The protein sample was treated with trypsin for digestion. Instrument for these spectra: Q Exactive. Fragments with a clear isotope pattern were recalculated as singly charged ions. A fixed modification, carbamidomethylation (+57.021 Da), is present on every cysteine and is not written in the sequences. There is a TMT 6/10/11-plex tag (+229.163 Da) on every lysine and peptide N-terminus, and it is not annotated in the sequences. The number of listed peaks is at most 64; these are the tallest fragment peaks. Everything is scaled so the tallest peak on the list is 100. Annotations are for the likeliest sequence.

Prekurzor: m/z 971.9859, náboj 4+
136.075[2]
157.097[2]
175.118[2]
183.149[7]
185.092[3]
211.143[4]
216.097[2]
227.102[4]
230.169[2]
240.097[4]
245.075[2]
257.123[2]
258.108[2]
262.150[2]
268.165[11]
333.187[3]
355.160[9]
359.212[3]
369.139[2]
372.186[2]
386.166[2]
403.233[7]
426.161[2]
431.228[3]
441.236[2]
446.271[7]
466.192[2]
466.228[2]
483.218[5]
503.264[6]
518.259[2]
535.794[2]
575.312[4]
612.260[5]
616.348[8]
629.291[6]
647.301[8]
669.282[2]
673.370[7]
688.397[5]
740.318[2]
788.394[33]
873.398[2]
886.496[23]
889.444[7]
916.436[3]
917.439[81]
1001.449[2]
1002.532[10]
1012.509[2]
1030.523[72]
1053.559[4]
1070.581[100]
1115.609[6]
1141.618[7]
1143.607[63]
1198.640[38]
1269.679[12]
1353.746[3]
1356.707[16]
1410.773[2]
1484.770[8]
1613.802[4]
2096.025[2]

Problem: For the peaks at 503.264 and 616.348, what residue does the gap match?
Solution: The observed gap, 113.084, agrees with the residue mass of leucine or isoleucine (L/I), 113.084.

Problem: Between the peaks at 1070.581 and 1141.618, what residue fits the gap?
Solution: With a residue mass of 71.037, alanine (A) matches the gap of 71.037.

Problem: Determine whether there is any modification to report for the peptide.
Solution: None to report.

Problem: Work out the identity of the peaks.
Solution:
- 1070.581: y10
- 917.439: b7
- 1030.523: b8
- 1143.607: b9
- 1198.640: y12
- 788.394: b6
- 886.496: y8
- 1356.707: y14
- 1269.679: y13
- 268.165: internal PLG
- 1002.532: a8
- 355.160: internal PEQ
- 616.348: b4
- 1484.770: y16
- 647.301: internal PLGYSE
- 1141.618: y11
- 673.370: b5
- 183.149: internal LP-28
- 446.271: y4
- 889.444: a7
- 1115.609: a9
- 503.264: b3
- 688.397: y6
- 612.260: internal PEQQE
- 483.218: internal PEQQ
- 211.143: internal LP
- 1613.802: y17
- 240.097: internal EQ-18
- 227.102: internal EP
- 575.312: y5
- 1053.559: y10-17
- 333.187: y3
- 359.212: b1
- 185.092: internal PS
- 1353.746: b11
- 431.228: internal PLGY
- 175.118: y1
- 441.236: internal PTLE
- 257.123: internal QQ
- 136.075: imm(Y)
- 216.097: internal GAS
- 230.169: whole tag
- 245.075: internal DE
- 2096.025: y21
- 157.097: internal PS-28
- 258.108: internal EQ
- 518.259: internal PLGYS
- 1012.509: b8-18
- 386.166: internal EQQ
- 535.794: y10(2+)
- 1410.773: b12
- 669.282: internal PEQQEG
- 262.150: y2

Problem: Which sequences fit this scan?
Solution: EGSLGDELLPLGYSEPEQQEGASAGAPSPTLELASR
Conf.: confident, 99%

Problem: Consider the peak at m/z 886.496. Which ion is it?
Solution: The peak at m/z 886.496 belongs to y8, i.e. the last 8 residues (PTLELASR), charge 1+.

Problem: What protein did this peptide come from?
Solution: BTB/POZ domain-containing protein KCTD12 (KCTD12, Q96CX2), residues 149 to 184.

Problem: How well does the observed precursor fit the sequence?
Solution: Expected m/z 971.9864; deviation -0.5 ppm.

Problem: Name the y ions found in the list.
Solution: y1, y2, y3, y4, y5, y6, y8, y10, y11, y12, y13, y14, y16, y17 and y21.